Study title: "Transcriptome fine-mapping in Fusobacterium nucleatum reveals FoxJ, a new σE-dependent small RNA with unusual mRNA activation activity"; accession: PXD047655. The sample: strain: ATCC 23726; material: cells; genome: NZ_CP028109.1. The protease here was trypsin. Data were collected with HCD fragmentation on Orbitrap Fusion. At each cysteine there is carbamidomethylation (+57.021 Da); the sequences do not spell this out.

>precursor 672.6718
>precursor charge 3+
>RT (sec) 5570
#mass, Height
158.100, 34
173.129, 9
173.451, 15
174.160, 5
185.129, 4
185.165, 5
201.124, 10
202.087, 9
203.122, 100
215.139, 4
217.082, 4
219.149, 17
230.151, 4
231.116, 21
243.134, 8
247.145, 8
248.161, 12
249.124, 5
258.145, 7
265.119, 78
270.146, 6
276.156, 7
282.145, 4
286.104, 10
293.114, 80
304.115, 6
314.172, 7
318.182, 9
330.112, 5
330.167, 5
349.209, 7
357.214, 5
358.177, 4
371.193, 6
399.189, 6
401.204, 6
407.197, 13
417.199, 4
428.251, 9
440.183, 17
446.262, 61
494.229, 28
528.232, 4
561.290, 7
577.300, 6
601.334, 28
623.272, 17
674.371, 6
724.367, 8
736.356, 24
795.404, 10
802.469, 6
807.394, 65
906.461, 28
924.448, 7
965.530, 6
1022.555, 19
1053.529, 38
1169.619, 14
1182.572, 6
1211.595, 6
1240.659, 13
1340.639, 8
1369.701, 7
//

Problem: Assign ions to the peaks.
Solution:
y2 +TK: 248.161
y3 +T: 349.209
y4 +P: 446.262
y5 +D: 561.290
y6 +L: 674.371
y7 +K: 802.469
y8 +Y: 965.530
y9 +G: 1022.555
y10 +F: 1169.619
y11 +A: 1240.659
y12 +E: 1369.701
b2 +MV: 231.116
y2-H2O: 230.151
y4-H2O: 428.251
a2: 203.122
internal ESS-H2O: 286.104
internal ESS: 304.115
internal LEA: 314.172
internal SLE: 330.167
internal KLD: 357.214
internal SLEA: 401.204
internal ESSL: 417.199

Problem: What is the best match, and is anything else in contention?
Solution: MVESSLEAFGYKLDPTTK - secure, 99%
Likely interfering peptide: YEFVALESMEK, charge 2, m/z 673.32; its peaks: y2 276.156, b2 293.114, y3 407.197, b3 440.183, y4 494.229, y5 623.272, y6 736.356, y7 807.394, y8 906.461, y9 1053.529, y10 1182.572